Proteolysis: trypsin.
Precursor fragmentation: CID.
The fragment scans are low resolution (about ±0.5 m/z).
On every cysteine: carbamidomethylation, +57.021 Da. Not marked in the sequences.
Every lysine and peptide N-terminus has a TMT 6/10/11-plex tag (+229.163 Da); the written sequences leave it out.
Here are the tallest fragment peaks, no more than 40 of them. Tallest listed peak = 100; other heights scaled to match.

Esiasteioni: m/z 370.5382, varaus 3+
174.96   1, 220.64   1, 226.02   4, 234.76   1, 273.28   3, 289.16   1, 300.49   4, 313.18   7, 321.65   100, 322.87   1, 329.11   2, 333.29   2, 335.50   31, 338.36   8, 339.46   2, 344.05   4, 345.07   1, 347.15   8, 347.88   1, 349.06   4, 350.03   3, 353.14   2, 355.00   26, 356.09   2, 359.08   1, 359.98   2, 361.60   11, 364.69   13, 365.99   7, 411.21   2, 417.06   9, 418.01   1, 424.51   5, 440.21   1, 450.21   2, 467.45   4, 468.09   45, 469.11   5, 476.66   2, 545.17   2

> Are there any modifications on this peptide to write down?
No, none to report.

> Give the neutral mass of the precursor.
By the relation M = (m/z − 1.00728) × 3, M is 1108.593 Da.

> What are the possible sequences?
THPQQGGR, strong, 95%

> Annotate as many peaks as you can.
y6^2+ = 321.65; b4^2+ = 347.15; p-H2O^3+ = 364.69; b5^2+ = 411.21; y4 = 417.06; y4 iso1 = 418.01; b2 or b7^2+ = 468.09; y5 = 545.17

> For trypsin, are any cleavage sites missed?
Missed cleavages: none.